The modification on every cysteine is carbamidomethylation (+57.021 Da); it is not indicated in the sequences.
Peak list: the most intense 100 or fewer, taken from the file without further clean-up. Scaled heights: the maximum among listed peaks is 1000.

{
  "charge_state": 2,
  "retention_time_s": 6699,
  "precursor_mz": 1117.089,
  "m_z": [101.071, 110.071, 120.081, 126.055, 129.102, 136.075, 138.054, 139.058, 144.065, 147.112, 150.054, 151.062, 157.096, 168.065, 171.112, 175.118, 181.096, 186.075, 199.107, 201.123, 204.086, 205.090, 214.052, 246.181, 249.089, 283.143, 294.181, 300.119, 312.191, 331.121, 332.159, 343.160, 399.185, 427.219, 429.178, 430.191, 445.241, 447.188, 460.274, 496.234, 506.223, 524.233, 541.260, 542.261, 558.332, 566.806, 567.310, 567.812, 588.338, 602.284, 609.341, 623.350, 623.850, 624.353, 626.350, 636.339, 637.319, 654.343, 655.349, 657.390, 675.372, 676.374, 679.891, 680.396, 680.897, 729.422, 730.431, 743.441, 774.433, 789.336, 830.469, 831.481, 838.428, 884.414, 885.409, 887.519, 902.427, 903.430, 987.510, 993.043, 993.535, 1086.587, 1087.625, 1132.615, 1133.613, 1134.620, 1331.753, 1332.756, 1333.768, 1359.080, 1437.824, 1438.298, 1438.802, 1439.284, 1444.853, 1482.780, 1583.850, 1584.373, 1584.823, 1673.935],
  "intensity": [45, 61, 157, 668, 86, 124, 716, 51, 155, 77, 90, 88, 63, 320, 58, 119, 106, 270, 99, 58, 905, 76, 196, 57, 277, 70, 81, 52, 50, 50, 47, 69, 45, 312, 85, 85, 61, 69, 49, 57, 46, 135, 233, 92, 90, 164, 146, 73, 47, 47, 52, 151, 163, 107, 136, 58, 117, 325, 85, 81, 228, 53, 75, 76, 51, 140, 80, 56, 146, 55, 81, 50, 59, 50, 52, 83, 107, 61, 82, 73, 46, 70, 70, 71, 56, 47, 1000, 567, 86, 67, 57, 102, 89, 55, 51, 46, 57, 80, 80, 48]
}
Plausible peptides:
1. TM[Oxidation]PTLDNIPFSLIVSQDVVK [99%]
Modified residues: oxidation on M2
Chemical formula: C100H165N23O32S
Share of listed intensity explained: 41%
Backbone bonds with an ion: 13 of 19
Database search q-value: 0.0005
Species: Homo sapiens
Peak annotations: y1 (147.112) | y2 (246.181) | y4 (460.274) | y5 (588.338) | y6 (675.372) | y7 (774.433) | y8 (887.519) | y10 (1087.625) | y12 (1331.753) | y13 (1444.853) | y15 (1673.935) | y18²⁺ (993.043) | b2 (249.089) | b4 (447.188) | b7 (789.336) | b8 (902.427) | y1-H2O (129.102) | y11-NH3²⁺ (609.341) | b4-H2O (429.178) | b8-CH4SO (838.428) | b8-H2O (884.414) | b8-NH3 (885.409) | int(PTL-H2O) (294.181) | int(PTL) (312.191) | int(PFS) (332.159) | int(LDN) (343.160) | int(PTLD) (427.219) | int(VSQD) (430.191) | int(IPFS) (445.241) | int(PTLDN) (541.260) | int(PTLDNI) (654.343) | int(PFSLIV) (657.390) | imm(Q) (101.071) | imm(F) (120.081) | int(PTLDN) isotope (542.261) | int(PTLDNI) isotope (655.349) | y6 isotope (676.374) | b8 isotope (903.430) | y12 isotope (1332.756) | y12 2nd isotope (1333.768)

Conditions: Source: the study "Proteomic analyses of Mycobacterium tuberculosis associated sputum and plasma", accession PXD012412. The study covers Mycobacterium tuberculosis and Homo sapiens. Conditions of this sample: extract: FASP tryptic digest. Proteins were subjected to digestion with trypsin. The spectra come from Q Exactive, and fragmentation was by HCD.